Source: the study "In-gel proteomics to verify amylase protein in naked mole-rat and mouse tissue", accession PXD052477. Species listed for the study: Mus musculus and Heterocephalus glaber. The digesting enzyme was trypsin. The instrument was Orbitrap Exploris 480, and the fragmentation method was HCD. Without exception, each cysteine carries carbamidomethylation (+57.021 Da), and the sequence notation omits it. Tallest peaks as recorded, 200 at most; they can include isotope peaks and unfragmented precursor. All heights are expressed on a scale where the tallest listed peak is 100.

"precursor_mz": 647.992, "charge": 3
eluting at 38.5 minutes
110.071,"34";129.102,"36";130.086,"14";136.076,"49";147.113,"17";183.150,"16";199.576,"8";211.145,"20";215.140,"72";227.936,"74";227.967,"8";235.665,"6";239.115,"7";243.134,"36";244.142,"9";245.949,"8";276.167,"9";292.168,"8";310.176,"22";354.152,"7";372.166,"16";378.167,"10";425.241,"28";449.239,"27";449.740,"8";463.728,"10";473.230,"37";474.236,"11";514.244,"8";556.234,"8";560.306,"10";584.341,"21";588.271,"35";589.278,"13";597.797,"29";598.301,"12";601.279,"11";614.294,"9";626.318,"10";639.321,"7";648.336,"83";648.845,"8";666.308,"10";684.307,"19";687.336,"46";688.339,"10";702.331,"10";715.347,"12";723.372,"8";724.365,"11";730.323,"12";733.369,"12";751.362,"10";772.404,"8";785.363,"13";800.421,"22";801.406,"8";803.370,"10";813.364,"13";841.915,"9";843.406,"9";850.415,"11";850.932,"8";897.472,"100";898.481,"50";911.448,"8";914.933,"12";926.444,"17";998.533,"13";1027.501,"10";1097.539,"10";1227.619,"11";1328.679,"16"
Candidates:
#1 LEAYHTQTTPLVDYYK (99%)
Modifications: none
Calculated monoisotopic mass: 1940.9520 Da
Protein match: Adenylate kinase 2, mitochondrial (AK2, G5B5K5)
Location: 187-202
Neutral mass: 1940.954 Da
Explained peaks: 110.071 (H immonium) | 129.102 (y1-H2O) | 130.086 (y1-NH3) | 136.076 (Y immonium) | 147.113 (y1) | 183.150 (internal PL-CO) | 211.145 (internal PL) | 215.140 (a2) | 239.115 (internal HT) | 243.134 (b2) | 292.168 (y2-H2O) | 310.176 (y2) | 372.166 (internal AYH) | 378.167 (internal VDY) | 425.241 (internal PLVD) | 449.239 (y7++) | 449.740 (y7++ isotope) | 463.728 (b8-H2O++) | 514.244 (b9-H2O++) | 588.271 (y4) | 589.278 (y4 isotope) | 614.294 (b5) | 687.336 (y5) | 688.339 (y5 isotope) | 715.347 (b6) | 724.365 (y12-H2O++) | 733.369 (y12++) | 751.362 (internal PLVDYY) | 800.421 (y6) | 841.915 (y14-NH3++) | 843.406 (b7) | 850.415 (y14++) | 897.472 (y7) | 898.481 (y7 isotope) | 914.933 (y15++) | 926.444 (b8-H2O) | 998.533 (y8) | 1027.501 (b9-H2O) | 1227.619 (y10) | 1328.679 (y11)